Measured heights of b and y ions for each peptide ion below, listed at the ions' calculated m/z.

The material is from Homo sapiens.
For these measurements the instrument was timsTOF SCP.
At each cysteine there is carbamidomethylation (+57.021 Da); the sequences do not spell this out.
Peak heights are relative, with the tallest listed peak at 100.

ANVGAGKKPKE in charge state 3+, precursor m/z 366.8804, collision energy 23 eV
373.208(57) = y3; 379.232(29) = y7++; 457.277(100) = y9++
470.236(18) = b6; 476.290(53) = b10++; 514.298(58) = y10++
686.420(54) = y6; 757.457(31) = y7; 814.478(60) = y8

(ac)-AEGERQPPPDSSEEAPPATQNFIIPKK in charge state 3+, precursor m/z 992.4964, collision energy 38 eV
372.261(83) = y3; 485.345(59) = y4; 544.827(15) = y9++
585.263(64) = b5; 677.398(97) = y12++; 712.917(100) = y13++
713.321(38) = b6; 810.374(44) = b7; 860.376(12) = b16++
907.427(34) = b8; 987.599(58) = y8; 1119.506(50) = b10
1189.530(64) = b22++; 1256.736(52) = y11; 1622.693(42) = b15

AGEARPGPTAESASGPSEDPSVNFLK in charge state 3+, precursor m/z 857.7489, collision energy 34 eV
260.197(45) = y2; 329.146(40) = b4; 354.208(19) = y6++
402.734(46) = y7++; 407.265(24) = y3; 454.733(36) = b10++
460.248(58) = y8++; 485.247(100) = b5; 519.254(39) = b11++
521.308(35) = y4; 562.770(59) = b12++; 598.289(67) = b13++
616.812(58) = y11++; 620.377(24) = y5; 639.321(46) = b7
641.805(73) = b14++; 645.322(82) = y12++; 670.315(49) = b15++
688.838(33) = y13++; 707.409(44) = y6; 718.842(44) = b16++
724.357(71) = y14++; 762.358(56) = b17++; 767.873(54) = y15++
804.461(83) = y7; 826.879(17) = b18++; 837.421(32) = b9
884.393(60) = b19++; 908.458(36) = b10; 919.488(9) = y8
1025.969(49) = b22++; 1037.501(38) = b11; 1044.000(40) = y21++
1048.531(21) = y9; 1122.051(33) = y22++; 1156.525(46) = b24++
1195.570(23) = b13; 1232.616(31) = y11; 1282.602(20) = b14
1289.637(20) = y12; 1339.624(32) = b15; 1376.669(4) = y13

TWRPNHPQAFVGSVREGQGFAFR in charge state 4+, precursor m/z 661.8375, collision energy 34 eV
597.314(57) = y5; 618.307(100) = b10++; 627.323(27) = y11++
655.331(80) = b5; 705.368(76) = y13++; 778.902(6) = y14++
782.394(43) = y7; 792.390(40) = b6; 814.421(69) = y15++
878.450(63) = y16++; 911.437(36) = y8

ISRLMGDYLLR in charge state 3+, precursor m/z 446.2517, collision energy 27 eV
288.203(94) = y2; 401.287(46) = y3; 564.350(54) = y4
601.349(100) = b5; 612.332(46) = y10++; 736.399(56) = y6
773.397(54) = b7; 867.439(31) = y7

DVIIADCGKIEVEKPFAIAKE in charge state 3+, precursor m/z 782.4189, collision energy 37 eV
215.103(47) = b2; 276.155(61) = y2; 328.187(92) = b3
347.193(33) = y3; 388.221(35) = y7++; 441.271(98) = b4
452.269(5) = y8++; 460.277(51) = y4; 512.308(34) = b5
627.335(30) = b6; 630.845(71) = y11++; 687.387(39) = y12++
751.435(51) = y13++; 775.435(78) = y7; 779.946(78) = y14++
787.365(48) = b7; 859.961(51) = y15++; 903.530(39) = y8
907.971(52) = b16++; 917.474(69) = y16++; 943.490(44) = b17++
952.993(100) = y17++; 1000.032(78) = b18++; 1009.535(65) = y18++
1032.572(32) = y9; 1035.551(47) = b19++; 1066.077(66) = y19++

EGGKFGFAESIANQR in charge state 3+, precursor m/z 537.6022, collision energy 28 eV
303.178(58) = y2; 417.220(64) = y3; 488.258(68) = y4
562.275(45) = b11++; 601.342(72) = y5; 688.374(100) = y6
712.868(50) = y13++; 723.346(35) = b7; 794.383(72) = b8
817.416(51) = y7; 1010.458(31) = b10; 1092.543(36) = y10

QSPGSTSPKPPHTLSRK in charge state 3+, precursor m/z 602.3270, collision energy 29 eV
371.222(100) = y6++; 390.246(47) = y3; 468.275(48) = y8++
503.330(41) = y4; 532.322(75) = y9++; 558.252(30) = b6
580.849(45) = y10++; 604.378(23) = y5; 624.365(52) = y11++
674.888(51) = y12++; 718.404(54) = y13++; 741.437(34) = y6
746.915(49) = y14++; 795.442(58) = y15++; 838.489(26) = y7
838.958(72) = y16++; 870.432(26) = b9; 935.542(35) = y8
1063.637(16) = y9

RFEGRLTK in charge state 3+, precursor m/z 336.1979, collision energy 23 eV
304.177(41) = b2; 323.675(100) = b5++; 433.219(52) = b3
574.367(33) = y5; 703.410(41) = y6; 759.426(47) = b6

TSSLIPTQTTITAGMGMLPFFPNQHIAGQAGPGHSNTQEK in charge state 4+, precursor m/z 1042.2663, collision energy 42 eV
389.203(31) = b4; 502.287(72) = b5; 747.868(100) = y15++
828.446(42) = b8; 1030.542(50) = b10; 1133.043(40) = y21++
1181.570(90) = y22++; 1303.632(50) = y24++; 1332.143(69) = y25++

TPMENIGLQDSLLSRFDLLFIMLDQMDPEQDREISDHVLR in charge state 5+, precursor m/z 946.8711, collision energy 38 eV
330.148(39) = b3; 387.271(33) = y3; 459.191(41) = b4
524.330(31) = y4; 620.326(39) = y10++; 684.355(30) = y11++
686.318(36) = b6; 726.389(32) = y6; 743.339(34) = b7
797.403(100) = y13++; 839.473(39) = y7; 854.916(59) = y14++
920.436(71) = y15++; 959.472(60) = b17++; 984.466(57) = y16++
984.482(43) = b9; 1016.014(36) = b18++; 1041.979(33) = y17++
1072.556(53) = b19++; 1098.521(77) = y18++; 1099.509(35) = b10
1146.091(68) = b20++; 1164.041(46) = y19++; 1268.153(68) = b22++

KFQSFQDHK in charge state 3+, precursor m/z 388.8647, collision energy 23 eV
276.171(58) = b2; 284.172(86) = y2; 337.666(98) = y5++
381.182(48) = y6++; 399.199(45) = y3; 404.229(50) = b3
491.261(64) = b4; 509.741(78) = b8++; 518.746(100) = y8++
527.257(55) = y4; 638.330(26) = b5; 674.326(66) = y5
761.358(47) = y6; 881.415(52) = b7; 889.416(88) = y7

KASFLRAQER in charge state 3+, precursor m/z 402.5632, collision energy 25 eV
274.166(1) = b5++; 304.162(10) = y2; 352.216(10) = b6++
386.725(12) = y6++; 432.220(12) = y3; 460.259(23) = y7++
503.257(7) = y4; 503.775(20) = y8++; 539.294(100) = y9++
547.324(10) = b5; 659.358(1) = y5; 703.425(6) = b6
919.511(7) = y7

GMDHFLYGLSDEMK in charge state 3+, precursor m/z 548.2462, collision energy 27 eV
407.196(30) = y3; 441.155(57) = b4; 471.715(73) = y8++
561.258(100) = b10++; 588.224(62) = b5; 609.255(69) = y5
701.308(93) = b6; 722.339(73) = y6; 727.835(99) = y12++
779.360(91) = y7; 864.371(51) = b7; 921.392(53) = b8
942.424(45) = y8; 1121.508(52) = b10